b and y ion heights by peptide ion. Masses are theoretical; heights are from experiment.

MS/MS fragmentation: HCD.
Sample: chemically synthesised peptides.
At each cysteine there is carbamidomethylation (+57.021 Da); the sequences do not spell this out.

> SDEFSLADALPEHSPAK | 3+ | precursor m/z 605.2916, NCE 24
203.066	46	b2
315.203	3	y3
332.109	36	b3
383.198	13	y7(2+)
402.235	4	y4
439.740	3	y8(2+)
475.259	6	y9(2+)
479.177	7	b4
532.772	12	y10(2+)
539.294	2	y5
566.209	2	b5
568.291	40	y11(2+)
624.833	28	y12(2+)
668.336	100	y6
741.883	95	y14(2+)
765.389	51	y7
806.404	74	y15(2+)
863.918	10	y16(2+)
865.357	3	b8
878.473	6	y8
936.395	3	b9
949.510	6	y9
1064.537	7	y10
1135.574	7	y11

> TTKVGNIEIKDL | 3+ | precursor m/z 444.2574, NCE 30
132.102	53	y1
203.103	18	b2
244.658	3	y4(2+)
247.129	20	y2
331.198	10	b3
365.721	8	y6(2+)
375.224	100	y3
430.266	16	b4
487.287	18	b5
488.308	88	y4
564.835	22	y10(2+)
600.335	20	b11(2+)
601.330	84	b6
615.359	20	y11(2+)
617.350	63	y5
714.414	15	b7
843.457	4	b8
844.477	3	y7
901.499	9	y8
1000.567	12	y9

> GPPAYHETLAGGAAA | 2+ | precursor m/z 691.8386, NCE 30
155.081	35	b2
161.092	100	y2
232.129	8	y3
289.151	6	y4
323.171	7	b4
346.172	10	y5
417.209	10	y6
486.235	11	b5
519.256	27	b10(2+)
547.767	36	b11(2+)
576.278	73	b12(2+)
611.796	71	b13(2+)
647.315	9	b14(2+)
752.336	12	b7
853.384	17	b8
966.468	45	b9
1037.505	61	b10
1060.506	9	y11
1094.526	22	b11
1151.548	44	b12
1222.585	65	b13
1228.596	23	y13

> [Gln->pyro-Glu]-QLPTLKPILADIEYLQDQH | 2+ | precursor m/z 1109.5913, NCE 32
156.077	57	y1
225.123	3	b2
284.135	17	y2
322.176	17	b3
399.162	29	y3
423.224	100	b4
527.221	22	y4
536.308	12	b5
587.348	3	b11(2+)
640.305	26	y5
643.890	1	b12(2+)
664.403	2	b6
708.411	2	b13(2+)
761.456	7	b7
777.894	2	y13(2+)
803.368	24	y6
841.941	8	y14(2+)
874.540	4	b8
898.483	2	y15(2+)
932.411	13	y7
987.624	3	b9
997.533	5	y17(2+)
1045.495	15	y8
1058.661	3	b10
1160.522	10	y9
1173.688	12	b11
1231.559	14	y10
1286.772	2	b12
1344.643	10	y11
1415.814	7	b13
1457.727	3	y12
1554.780	70	y13
1578.878	3	b14
1682.875	6	y14
1935.047	3	b17

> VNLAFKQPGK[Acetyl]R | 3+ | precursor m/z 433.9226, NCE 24
175.119	3	y1
214.119	51	b2
250.153	16	y4(2+)
327.203	8	b3
337.205	1	b6(2+)
378.230	14	y6(2+)
398.240	3	b4
402.246	6	y3
451.764	43	y7(2+)
487.283	63	y8(2+)
499.299	90	y4
543.825	100	y9(2+)
545.308	2	b5
600.846	84	y10(2+)
627.357	31	y5
673.403	2	b6
755.452	8	y6
801.462	2	b7
902.521	7	y7
973.558	3	y8

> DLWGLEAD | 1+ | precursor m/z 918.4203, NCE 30
134.045	8	y1
205.082	5	y2
229.118	15	b2
334.124	4	y3
415.198	26	b3
472.219	100	b4
585.303	20	b5
690.309	8	y6
714.346	9	b6
785.383	4	b7

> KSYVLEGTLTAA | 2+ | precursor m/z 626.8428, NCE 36
161.092	93	y2
216.134	11	b2
262.140	19	y3
389.211	10	b7(2+)
478.266	37	b4
546.800	11	b10(2+)
591.350	46	b5
720.393	35	b6
777.414	35	b7
878.462	100	b8
991.546	34	b9

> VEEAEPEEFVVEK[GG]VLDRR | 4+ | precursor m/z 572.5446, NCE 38
166.114	3	y2(2+)
175.119	31	y1
229.118	50	b2
331.220	32	y2
358.161	28	b3
429.198	19	b4
450.772	19	y6(2+)
515.294	28	y7(2+)
558.241	24	b5
564.828	100	y8(2+)
577.313	8	y13(3+)
614.362	81	y9(2+)
655.293	3	b6
687.896	84	y10(2+)
752.418	82	y11(2+)
816.939	35	y12(2+)
865.465	57	y13(2+)
900.537	3	y6
913.379	5	b8
921.462	4	b15(2+)
965.505	5	y15(2+)

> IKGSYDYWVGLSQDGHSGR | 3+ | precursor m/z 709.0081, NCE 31
175.119	13	y1
228.619	4	y4(2+)
232.140	5	y2
242.186	9	b2
257.130	8	y5(2+)
314.644	3	y6(2+)
319.172	14	y3
378.673	3	y7(2+)
422.189	18	y8(2+)
456.231	6	y4
478.731	9	y9(2+)
507.242	16	y10(2+)
513.253	31	y5
556.774	13	y11(2+)
585.285	3	b10(2+)
628.280	22	y6
649.815	6	y12(2+)
664.330	9	b6
731.347	4	y13(2+)
788.861	5	y14(2+)
827.393	19	b7
843.370	53	y8
870.392	5	y15(2+)
913.908	3	y16(2+)
942.419	27	y17(2+)
956.454	14	y9
1006.466	6	y18(2+)
1013.476	100	y10
1112.544	34	y11
1169.563	16	b10
1282.647	3	b11
1298.624	9	y12

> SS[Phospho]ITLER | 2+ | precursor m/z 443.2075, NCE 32
175.119	16	y1
255.038	3	b2
259.650	2	y4(2+)
304.162	10	y2
417.246	24	y3
518.293	100	y4
631.377	8	y5

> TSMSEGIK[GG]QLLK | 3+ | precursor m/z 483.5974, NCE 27
147.113	49	y1
187.144	2	y3(2+)
189.087	67	b2
260.197	34	y2
320.127	2	b3
372.242	26	y5(2+)
373.281	18	y3
407.159	4	b4
428.784	10	y6(2+)
457.295	22	y7(2+)
501.340	37	y4
521.816	19	y8(2+)
565.332	71	y9(2+)
593.224	10	b6
630.853	100	y10(2+)
674.369	63	y11(2+)
706.308	3	b7
743.477	75	y5
856.561	9	y6
913.583	41	y7
948.445	2	b8
1042.625	11	y8
1076.504	2	b9
1129.658	21	y9